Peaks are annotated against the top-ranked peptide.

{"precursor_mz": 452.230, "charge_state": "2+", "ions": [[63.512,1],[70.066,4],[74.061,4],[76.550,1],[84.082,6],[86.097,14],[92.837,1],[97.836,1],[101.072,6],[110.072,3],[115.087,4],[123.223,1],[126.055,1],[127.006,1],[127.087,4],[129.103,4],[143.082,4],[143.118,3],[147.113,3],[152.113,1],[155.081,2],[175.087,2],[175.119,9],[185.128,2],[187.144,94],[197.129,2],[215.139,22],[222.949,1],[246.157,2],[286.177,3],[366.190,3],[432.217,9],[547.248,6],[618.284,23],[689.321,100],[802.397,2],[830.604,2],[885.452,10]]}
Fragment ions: a1 at 74.061 | imm(L/I) at 86.097 | imm(Q) at 101.072 | AA-CO internal at 115.087 | AA internal at 143.082 | y1 at 175.119 | LA internal at 185.128 | a2 at 187.144 | b2-H2O at 197.129 | b2 at 215.139 | b3 at 286.177 | y3 at 432.217 | y4 at 547.248 | y5 at 618.284 | y6 at 689.321 | y7 at 802.397
Proposed peptide: TLAADQER, probability 99%
Modifications: none
Monoisotopic mass: 902.4458 Da
Backbone bonds with an ion: 6 of 7
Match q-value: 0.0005
Neutral mass: 902.445 Da
Stretches of unproven order: Q6-E7

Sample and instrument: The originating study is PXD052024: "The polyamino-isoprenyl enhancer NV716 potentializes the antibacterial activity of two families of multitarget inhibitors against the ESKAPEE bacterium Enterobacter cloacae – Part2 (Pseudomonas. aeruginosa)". Species: Pseudomonas aeruginosa BWHPSA046. The protease used was trypsin. These spectra were measured on Q Exactive Plus. Where isotope peaks gave a fragment's charge, it was converted to its singly charged m/z.